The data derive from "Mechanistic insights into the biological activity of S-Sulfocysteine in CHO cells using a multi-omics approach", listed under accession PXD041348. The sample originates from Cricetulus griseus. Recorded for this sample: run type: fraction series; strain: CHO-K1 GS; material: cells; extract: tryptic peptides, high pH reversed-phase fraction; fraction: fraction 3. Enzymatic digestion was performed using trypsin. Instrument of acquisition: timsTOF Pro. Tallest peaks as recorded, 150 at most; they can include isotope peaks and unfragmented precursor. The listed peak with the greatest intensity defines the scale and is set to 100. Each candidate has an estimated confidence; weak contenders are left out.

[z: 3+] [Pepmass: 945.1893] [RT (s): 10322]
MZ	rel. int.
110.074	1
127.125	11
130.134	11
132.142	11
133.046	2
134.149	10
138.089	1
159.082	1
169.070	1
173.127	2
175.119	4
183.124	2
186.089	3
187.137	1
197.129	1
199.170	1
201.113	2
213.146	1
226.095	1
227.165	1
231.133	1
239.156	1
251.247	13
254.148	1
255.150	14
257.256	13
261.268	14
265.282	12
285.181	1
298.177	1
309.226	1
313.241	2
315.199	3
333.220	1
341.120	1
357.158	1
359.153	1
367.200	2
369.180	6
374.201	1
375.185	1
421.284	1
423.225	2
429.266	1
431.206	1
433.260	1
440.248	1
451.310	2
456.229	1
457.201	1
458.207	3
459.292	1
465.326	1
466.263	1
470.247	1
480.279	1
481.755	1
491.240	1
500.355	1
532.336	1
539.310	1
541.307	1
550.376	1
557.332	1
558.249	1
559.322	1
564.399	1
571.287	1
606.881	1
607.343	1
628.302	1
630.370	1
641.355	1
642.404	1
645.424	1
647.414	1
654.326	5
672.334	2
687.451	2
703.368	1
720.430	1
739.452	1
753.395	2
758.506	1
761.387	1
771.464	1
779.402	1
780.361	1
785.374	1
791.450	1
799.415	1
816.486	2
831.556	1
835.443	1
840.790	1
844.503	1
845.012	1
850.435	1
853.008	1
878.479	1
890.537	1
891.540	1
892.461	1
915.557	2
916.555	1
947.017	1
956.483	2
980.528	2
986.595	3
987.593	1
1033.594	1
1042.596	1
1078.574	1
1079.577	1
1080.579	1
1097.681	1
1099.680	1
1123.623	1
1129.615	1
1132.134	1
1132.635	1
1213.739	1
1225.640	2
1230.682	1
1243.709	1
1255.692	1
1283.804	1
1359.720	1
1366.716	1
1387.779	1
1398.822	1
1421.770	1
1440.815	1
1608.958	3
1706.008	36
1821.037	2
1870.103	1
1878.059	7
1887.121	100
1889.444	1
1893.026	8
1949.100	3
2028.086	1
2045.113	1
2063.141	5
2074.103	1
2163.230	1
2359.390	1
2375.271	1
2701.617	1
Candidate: [+42.0106]-AALC[+57.0215]LTVNAGDPPLDALLAVEHVK[+304.2071] [99%]
Modified residues: acetylation on the N-terminus, carbamidomethylation on C4 and a TMTpro tag on K24
Chemical formula: C120[13C]7H210N30[15N]2O38S
Calculated mass: 2832.5380 Da
Matched intensity: 34%
Backbone bonds with an ion: 18 of 23
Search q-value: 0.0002
Taxon: Cricetulus griseus
Neutral mass: 2832.546 Da
Order taken from the database: A1-L3, P13-L14, H22-K24
Marked peaks:
127.125 → reporter
130.134 → reporter
132.142 → reporter
134.149 → reporter
298.177 → b3
423.225 → internal DPPL
458.207 → b4
571.287 → b5
606.881 → y8(2+)
607.343 → internal PPLDAL
642.404 → y9(2+)
654.326 → b6-18
672.334 → b6
687.451 → y3
753.395 → b7-18
816.486 → y4
844.503 → y13-18(2+)
845.012 → y13-18(2+) iso1
915.557 → y5
916.555 → y5 iso1
956.483 → b9
986.595 → y6
987.593 → y6 iso1
1099.680 → y7
1123.623 → y19-17(2+)
1132.134 → y19(2+)
1132.635 → y19(2+) iso1
1283.804 → y9
1398.822 → y10
1608.958 → y12
1706.008 → y13
1821.037 → y14
1878.059 → y15
1949.100 → y16
2045.113 → y17-18
2063.141 → y17
Probably co-isolated: [+304.2071]-QVLLSAAEAAEVILR (2+, m/z 944.07): y1 175.119, y4 500.355, b3 645.424, b4 758.506, y11 1129.615, b11 1387.779